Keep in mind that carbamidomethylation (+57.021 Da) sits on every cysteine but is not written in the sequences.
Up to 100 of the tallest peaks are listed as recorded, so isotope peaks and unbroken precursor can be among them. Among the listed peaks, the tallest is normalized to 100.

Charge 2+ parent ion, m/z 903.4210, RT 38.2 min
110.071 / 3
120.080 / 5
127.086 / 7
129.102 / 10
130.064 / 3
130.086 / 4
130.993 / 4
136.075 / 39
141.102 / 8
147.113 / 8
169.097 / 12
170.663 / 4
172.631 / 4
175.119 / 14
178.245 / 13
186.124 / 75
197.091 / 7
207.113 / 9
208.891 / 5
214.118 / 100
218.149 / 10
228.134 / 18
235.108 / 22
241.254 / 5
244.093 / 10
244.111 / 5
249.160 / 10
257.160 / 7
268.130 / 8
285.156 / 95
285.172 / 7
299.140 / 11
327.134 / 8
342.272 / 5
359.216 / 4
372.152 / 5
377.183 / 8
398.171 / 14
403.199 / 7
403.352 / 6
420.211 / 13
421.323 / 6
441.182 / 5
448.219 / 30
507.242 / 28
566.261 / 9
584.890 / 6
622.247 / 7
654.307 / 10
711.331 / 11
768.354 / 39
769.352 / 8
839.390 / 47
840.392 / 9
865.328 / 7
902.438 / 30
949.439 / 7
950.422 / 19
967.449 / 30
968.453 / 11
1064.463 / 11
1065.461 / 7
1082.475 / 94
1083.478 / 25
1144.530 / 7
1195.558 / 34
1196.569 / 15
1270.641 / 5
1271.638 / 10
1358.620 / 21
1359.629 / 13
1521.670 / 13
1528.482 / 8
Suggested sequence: NVAYYIDQAGGFSSDAK (confident, 99%)
Modifications: none
Molecular formula: C80H116N20O28
Calculated monoisotopic mass: 1804.8268 Da
Error: +0.4 ppm
Explained intensity: 79%
Bonds covered: 14 of 16
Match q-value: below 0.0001
Observed mass: 1804.827 Da
Order not shown by the fragments: N1-V2, S14-D15
Peak assignments: F immonium at 120.08 | y1-H2O at 129.10 | y1-NH3 at 130.09 | Y immonium at 136.08 | y1 at 147.11 | a2 at 186.12 | b2-NH3 at 197.09 | AY-CO internal at 207.11 | b2 at 214.12 | y2 at 218.15 | AY internal at 235.11 | DQ internal at 244.09 | a3 at 257.16 | b3-NH3 at 268.13 | b3 at 285.16 | YY-CO internal at 299.14 | YY internal at 327.13 | DQAG internal at 372.15 | AYY internal at 398.17 | y4 at 420.21 | b4 at 448.22 | y5 at 507.24 | y6 at 654.31 | y7 at 711.33 | y8 at 768.35 | y8 M+1 at 769.35 | b7 at 839.39 | b7 M+1 at 840.39 | b8-H2O at 949.44 | b8-NH3 at 950.42 | b8 at 967.45 | b8 M+1 at 968.45 | y11-H2O at 1064.46 | y11-H2O M+1 at 1065.46 | y11 at 1082.48 | y11 M+1 at 1083.48 | y12 at 1195.56 | y12 M+1 at 1196.57 | y13 at 1358.62 | y13 M+1 at 1359.63 | y14 at 1521.67

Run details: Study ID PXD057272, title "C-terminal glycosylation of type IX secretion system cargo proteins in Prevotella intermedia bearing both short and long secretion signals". The sample was sourced from Prevotella intermedia ATCC 25611 = DSM 20706. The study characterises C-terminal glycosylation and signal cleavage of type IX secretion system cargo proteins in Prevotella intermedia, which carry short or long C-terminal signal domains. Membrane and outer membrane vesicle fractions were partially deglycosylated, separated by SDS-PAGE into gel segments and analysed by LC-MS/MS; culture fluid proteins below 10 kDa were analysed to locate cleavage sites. Recorded for this sample: strain: ATCC 25611; medium: brain-heart infusion and tryptic soy broth with hemin, vitamin K and cysteine; time: 24 h growth. Protease used: trypsin. MS used: Orbitrap Fusion Lumos.